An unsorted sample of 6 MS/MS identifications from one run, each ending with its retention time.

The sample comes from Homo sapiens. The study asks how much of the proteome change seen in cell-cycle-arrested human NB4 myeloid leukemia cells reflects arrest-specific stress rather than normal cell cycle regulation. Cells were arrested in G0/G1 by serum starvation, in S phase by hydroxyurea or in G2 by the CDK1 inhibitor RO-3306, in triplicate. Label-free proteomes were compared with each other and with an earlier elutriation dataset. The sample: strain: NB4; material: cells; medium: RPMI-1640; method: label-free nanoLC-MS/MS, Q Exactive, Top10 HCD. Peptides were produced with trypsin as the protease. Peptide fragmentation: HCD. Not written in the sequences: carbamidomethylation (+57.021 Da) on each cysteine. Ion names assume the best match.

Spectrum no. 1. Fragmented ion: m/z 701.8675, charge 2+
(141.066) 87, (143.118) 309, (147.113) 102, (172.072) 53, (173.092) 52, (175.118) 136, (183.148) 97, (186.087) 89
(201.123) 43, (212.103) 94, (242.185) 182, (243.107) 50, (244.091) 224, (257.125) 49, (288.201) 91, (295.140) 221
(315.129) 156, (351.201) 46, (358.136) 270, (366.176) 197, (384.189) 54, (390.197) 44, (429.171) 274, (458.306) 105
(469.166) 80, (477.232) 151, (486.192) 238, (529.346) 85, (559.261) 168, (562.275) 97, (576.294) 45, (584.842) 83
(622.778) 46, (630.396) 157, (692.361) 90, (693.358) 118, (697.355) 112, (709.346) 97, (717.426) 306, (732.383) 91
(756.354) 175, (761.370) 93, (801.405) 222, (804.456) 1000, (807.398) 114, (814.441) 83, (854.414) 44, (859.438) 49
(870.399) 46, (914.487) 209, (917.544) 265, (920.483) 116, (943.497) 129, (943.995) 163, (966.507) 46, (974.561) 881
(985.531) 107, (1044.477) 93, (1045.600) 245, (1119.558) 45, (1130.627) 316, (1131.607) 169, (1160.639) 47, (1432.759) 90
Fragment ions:
y1 +R: 175.118
y2 +L: 288.201
y4 +GL: 458.306
y5 +A: 529.346
y6 +T: 630.396
y7 +S: 717.426
y8 +S: 804.456
y9 +L: 917.544
y10 +G: 974.561
y11 +A: 1045.600
b2 +(+43.01)-AE: 244.091
b3 +N: 358.136
b4 +A: 429.171
b5 +G: 486.192
b5-NH3: 469.166
prec-NH3²⁺: 693.358
internal-TA: 173.092
internal-NA: 186.087
internal-LS: 201.123
internal-NAG: 243.107
internal-ENA: 315.129
Likeliest peptide: (+43.01)-AENAGLSSTAGLLR (confidence 99%)
Eluted at 81.4 min

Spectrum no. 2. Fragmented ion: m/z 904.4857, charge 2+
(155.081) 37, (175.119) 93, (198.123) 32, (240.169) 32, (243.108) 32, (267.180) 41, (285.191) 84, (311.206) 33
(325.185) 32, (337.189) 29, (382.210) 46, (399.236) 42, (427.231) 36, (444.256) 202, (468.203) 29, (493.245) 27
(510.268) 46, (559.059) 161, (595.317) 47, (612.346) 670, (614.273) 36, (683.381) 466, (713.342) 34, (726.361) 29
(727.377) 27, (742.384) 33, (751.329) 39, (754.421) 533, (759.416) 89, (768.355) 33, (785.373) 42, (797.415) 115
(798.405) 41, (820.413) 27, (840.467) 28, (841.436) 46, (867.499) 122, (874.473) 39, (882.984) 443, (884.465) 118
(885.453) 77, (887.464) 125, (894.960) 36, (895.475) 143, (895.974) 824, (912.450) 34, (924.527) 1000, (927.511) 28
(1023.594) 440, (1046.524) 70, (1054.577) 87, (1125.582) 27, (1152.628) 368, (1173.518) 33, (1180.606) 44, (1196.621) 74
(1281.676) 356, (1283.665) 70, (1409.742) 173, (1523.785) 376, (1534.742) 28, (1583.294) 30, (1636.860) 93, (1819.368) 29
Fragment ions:
y1 +R: 175.119
y4 +PTA: 444.256
y6 +PA: 612.346
y7 +A: 683.381
y8 +A: 754.421
y9 +L: 867.499
y10 +G: 924.527
y11 +V: 1023.594
y12 +E: 1152.628
y13 +E: 1281.676
y14 +Q: 1409.742
y15 +N: 1523.785
y16 +I: 1636.860
b2 +(+43.01)-KI: 285.191
b3 +N: 399.236
b6 +QEE: 785.373
b7 +V: 884.465
b10 +GLA: 1125.582
b11 +A: 1196.621
y4-NH3: 427.231
y6-NH3: 595.317
b2-H2O: 267.180
b3-NH3: 382.210
b4-NH3: 510.268
b6-NH3: 768.355
prec-H2O²⁺: 895.475
prec-NH3²⁺: 895.974
internal-NQ: 243.108
Likeliest peptide: (+43.01)-KINQEEVGLAAPAPTAR (confidence 99%)
Eluted at 60.8 min

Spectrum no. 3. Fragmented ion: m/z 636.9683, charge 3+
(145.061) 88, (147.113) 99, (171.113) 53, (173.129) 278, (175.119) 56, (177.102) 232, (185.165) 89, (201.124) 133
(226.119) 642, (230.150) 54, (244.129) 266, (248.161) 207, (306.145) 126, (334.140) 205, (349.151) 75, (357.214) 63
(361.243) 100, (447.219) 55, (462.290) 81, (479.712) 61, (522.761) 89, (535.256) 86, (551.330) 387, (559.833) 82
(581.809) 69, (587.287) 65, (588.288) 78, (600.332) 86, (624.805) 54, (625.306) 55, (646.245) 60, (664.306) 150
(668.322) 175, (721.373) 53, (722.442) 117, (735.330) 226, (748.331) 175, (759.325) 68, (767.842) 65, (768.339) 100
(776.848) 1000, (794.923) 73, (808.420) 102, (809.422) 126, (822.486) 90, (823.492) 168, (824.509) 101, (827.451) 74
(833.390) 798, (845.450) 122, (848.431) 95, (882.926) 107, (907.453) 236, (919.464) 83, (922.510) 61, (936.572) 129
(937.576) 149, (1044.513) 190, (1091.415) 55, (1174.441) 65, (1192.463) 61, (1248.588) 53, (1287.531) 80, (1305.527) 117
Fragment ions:
y1 +K: 147.113
y2 +T: 248.161
y3 +L: 361.243
y4 +T: 462.290
y8: 907.453
y9 +H: 1044.513
y9²⁺: 522.761
y11²⁺ +GF: 624.805
y12²⁺ +S: 668.322
y13²⁺ +C: 748.331
y14²⁺ +G: 776.848
y15²⁺ +I: 833.390
y16²⁺ +V: 882.926
b1 +(+43.01)-T: 145.061
b2 +V: 244.129
b3 +I: 357.214
y2-H2O: 230.150
y10-H2O²⁺: 587.287
y14-H2O²⁺: 767.842
y14-NH3²⁺: 768.339
b2-H2O: 226.119
internal-IG: 171.113
y11²⁺ isotope: 625.306
Likeliest peptide: (+43.01)-TVIGCSGFHGDCLTLTK (confidence 99%)
Eluted at 76.4 min

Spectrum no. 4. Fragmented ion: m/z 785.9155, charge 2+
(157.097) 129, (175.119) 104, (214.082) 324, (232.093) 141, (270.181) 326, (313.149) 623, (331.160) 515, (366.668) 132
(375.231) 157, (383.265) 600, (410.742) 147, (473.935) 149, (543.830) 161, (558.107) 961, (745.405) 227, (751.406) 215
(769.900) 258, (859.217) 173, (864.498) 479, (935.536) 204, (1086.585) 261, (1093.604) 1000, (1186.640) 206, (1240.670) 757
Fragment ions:
y1 +R: 175.119
y3 +SL: 375.231
y6 +NYV: 751.406
y7 +L: 864.498
y8 +A: 935.536
y10 +GT: 1093.604
y11 +F: 1240.670
b2 +(+43.01)-ST: 232.093
b3 +V: 331.160
b2-H2O: 214.082
b3-H2O: 313.149
Likeliest peptide: (+43.01)-STVFGTALNYVSLR (confidence 99%)
Eluted at 111.7 min

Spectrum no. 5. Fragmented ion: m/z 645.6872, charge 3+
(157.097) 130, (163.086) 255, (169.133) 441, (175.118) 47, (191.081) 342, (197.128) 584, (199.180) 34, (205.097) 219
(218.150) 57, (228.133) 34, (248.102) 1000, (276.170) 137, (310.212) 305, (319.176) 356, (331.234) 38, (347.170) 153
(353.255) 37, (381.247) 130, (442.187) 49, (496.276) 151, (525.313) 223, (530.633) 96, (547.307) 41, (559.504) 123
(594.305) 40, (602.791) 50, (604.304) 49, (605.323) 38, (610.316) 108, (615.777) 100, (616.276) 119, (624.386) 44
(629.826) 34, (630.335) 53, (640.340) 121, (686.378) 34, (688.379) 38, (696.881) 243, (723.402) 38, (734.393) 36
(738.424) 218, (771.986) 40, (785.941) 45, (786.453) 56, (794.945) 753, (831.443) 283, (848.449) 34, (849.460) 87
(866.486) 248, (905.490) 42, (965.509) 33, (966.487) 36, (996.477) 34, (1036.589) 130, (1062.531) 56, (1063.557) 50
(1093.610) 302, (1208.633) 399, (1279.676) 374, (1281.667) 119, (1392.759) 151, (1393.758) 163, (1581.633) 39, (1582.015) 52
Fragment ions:
y2 +AK: 218.150
y3 +I: 331.234
y5 +GH: 525.313
y6 +V: 624.386
y7 +N: 738.424
y8 +Q: 866.486
y10 +GI: 1036.589
y11 +G: 1093.610
y11²⁺: 547.307
y12 +D: 1208.633
y13 +A: 1279.676
y13²⁺: 640.340
y14 +I: 1392.759
y14²⁺: 696.881
y16²⁺ +PV: 794.945
b1 +(+43.01)-F: 191.081
b2 +G: 248.102
b3 +V: 347.170
y8-NH3: 849.460
y16-H2O²⁺: 785.941
a1: 163.086
a3: 319.176
internal-GV: 157.097
internal-VP-CO: 169.133
internal-VP: 197.128
internal-GGI: 228.133
internal-PVI: 310.212
internal-PVIA: 381.247
internal-PVIAD: 496.276
y14 isotope: 1393.758
Likeliest peptide: (+43.01)-FGVPVIADGGIQNVGHIAK (confidence 99%)
Eluted at 92.1 min

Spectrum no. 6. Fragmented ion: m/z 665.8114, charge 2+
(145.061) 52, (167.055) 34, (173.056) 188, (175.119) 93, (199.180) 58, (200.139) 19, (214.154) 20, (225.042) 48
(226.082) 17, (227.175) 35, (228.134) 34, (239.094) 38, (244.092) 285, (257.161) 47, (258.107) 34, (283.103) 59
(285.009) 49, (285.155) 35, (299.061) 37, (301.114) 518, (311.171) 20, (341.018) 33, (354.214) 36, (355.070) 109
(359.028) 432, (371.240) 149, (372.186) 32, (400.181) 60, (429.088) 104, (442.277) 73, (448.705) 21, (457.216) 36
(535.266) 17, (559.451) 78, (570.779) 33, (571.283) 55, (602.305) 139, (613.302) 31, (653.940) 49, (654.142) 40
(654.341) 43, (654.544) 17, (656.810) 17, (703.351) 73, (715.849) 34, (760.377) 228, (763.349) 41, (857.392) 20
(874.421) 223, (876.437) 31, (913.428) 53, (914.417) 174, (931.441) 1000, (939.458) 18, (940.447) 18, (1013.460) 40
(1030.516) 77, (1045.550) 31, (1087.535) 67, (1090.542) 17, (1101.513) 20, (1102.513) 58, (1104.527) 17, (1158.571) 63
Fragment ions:
y1 +R: 175.119
y3 +PV: 371.240
y4 +A: 442.277
y5 +C: 602.305
y6 +T: 703.351
y7 +G: 760.377
y8 +N: 874.421
y9 +G: 931.441
y10 +V: 1030.516
y11 +G: 1087.535
y12 +A: 1158.571
b1 +(+43.01)-E: 173.056
b2 +A: 244.092
b3 +G: 301.114
b4 +V: 400.181
y2-NH3: 257.161
y3-NH3: 354.214
y8-NH3: 857.392
y9-H2O: 913.428
y9-NH3: 914.417
y9-H2O²⁺: 457.216
y11-H2O²⁺: 535.266
y12-H2O²⁺: 570.779
b2-H2O: 226.082
b3-H2O: 283.103
a1: 145.061
a4: 372.186
prec-H2O²⁺: 656.810
internal-AGV: 228.134
internal-AGVG: 285.155
Likeliest peptide: (+43.01)-EAGVGNGTCAPVR (confidence 99%)
Eluted at 49.1 min